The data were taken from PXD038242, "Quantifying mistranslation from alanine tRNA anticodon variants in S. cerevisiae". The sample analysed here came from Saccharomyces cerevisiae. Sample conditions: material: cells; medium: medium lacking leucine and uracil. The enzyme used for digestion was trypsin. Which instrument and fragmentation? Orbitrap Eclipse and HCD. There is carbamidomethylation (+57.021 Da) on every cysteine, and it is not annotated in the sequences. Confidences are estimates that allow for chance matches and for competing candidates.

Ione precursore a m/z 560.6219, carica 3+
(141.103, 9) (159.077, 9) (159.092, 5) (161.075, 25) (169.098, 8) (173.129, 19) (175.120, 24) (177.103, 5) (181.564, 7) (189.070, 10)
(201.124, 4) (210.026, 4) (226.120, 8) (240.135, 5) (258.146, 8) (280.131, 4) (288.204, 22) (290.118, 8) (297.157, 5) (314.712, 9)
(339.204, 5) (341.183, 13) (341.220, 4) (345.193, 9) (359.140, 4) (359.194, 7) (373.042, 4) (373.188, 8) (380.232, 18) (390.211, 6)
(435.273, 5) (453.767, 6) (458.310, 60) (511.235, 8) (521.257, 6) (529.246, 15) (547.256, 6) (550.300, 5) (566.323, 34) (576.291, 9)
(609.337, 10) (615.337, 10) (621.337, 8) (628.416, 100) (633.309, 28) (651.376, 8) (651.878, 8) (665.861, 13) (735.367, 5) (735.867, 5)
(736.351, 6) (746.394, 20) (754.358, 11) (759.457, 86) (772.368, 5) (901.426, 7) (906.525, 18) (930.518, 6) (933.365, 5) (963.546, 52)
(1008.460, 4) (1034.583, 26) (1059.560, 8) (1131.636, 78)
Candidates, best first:
1. DAYTK(ac)EALHSFLSR [fairly confident, 90%]
Modifications: acetylation on K5 | Precursor mass error: +7.4 ppm | Share of listed intensity explained: 10% | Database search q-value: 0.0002 | Protein match: Lysophospholipase 2 (PLB2, Q03674) | Protein positions: 63-76 | Species: Saccharomyces cerevisiae | Order taken from the database: D1-Y3, A7-L8, S10-S13
Peak annotations:
a2 159.077
y1 175.120
y5 609.337
y10 2+ 615.337
y11 2+ 665.861
y6 746.394
y8 930.518
y9 1059.560